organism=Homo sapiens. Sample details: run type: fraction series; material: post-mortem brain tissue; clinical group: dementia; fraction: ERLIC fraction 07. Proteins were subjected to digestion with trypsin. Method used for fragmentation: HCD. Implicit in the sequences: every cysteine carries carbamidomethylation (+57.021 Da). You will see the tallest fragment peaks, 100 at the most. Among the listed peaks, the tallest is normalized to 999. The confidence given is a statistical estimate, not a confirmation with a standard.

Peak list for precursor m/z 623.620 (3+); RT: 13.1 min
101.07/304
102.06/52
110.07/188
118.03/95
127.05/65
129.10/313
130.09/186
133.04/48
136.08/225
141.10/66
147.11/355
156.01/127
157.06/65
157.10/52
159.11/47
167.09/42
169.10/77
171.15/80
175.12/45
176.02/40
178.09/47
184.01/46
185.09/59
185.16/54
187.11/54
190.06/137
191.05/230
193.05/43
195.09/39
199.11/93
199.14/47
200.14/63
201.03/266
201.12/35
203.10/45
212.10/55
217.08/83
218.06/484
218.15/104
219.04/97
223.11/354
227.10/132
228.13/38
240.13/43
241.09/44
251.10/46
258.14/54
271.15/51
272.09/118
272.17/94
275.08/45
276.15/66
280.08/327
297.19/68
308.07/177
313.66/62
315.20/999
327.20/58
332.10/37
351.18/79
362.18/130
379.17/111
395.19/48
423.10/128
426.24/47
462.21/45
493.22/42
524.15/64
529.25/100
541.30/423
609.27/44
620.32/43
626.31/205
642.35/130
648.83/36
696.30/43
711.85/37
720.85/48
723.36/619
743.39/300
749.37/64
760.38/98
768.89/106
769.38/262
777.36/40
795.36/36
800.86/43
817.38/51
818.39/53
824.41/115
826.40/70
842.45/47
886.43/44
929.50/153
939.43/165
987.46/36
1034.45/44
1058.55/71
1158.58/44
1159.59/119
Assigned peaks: y1 147.11, y2 218.15, y3 315.20, y5 541.30, y5 2+ 271.15, y6 642.35, y7 743.39, y8 842.45, y9 929.50, y10 1058.55, y11 1159.59, y12 2+ 648.83, y14 2+ 720.85, y15 2+ 769.38, y16 2+ 826.40, b2 218.06, b3 332.10, y1-H2O 129.10, y1-NH3 130.09, y2-H2O 200.14, y2-NH3 201.12, y3-H2O 297.19, y4-H2O 426.24, y14-H2O 2+ 711.85, y15-H2O 2+ 760.38, a2 190.06, PSGH internal 379.17, PEPA internal 395.19, imm E 102.06, imm H 110.07, imm C(cam) 133.04
Possible peptides: {"GCNPSGHTQ(+0.98)SVTTPEPAK": "99%"}
PTMs: deamidation on Q9 | Cleavages seen: 14 of 17 | From protein: Breast carcinoma-amplified sequence 1 (BCAS1, O75363) | Protein positions: 342-359 | Neutral mass: 1867.838 Da | Order not shown by the fragments: G1-C2, S5-G6, P14-E15